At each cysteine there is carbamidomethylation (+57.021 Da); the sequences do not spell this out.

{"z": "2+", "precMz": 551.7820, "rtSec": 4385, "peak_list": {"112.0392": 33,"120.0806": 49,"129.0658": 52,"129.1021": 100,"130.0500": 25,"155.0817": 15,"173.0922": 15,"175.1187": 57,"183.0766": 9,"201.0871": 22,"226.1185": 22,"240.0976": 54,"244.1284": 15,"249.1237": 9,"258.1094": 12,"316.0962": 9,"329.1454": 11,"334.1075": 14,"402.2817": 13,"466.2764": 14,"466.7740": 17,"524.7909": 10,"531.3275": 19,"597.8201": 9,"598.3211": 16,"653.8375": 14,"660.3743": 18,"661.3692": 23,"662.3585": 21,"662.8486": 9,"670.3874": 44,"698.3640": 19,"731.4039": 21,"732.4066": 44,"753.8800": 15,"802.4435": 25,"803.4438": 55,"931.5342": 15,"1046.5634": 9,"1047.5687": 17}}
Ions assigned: 175.12 -> y1, 316.10 -> b3-18, 334.11 -> b3, 670.39 -> y6
What it could be:
1. MSDVPEGVIR, probability 0.90
Modified residues: none; Elemental formula: C46H79N13O16S; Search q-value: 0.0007; Species: Mus musculus; Order not shown by the fragments: M1-D3, P5-I9

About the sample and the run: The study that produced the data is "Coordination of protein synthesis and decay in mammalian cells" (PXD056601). The sample was sourced from Mus musculus. Peptides were generated by digestion with trypsin. The peptide ions were fragmented by HCD; the mass spectrometer was Orbitrap Exploris 480.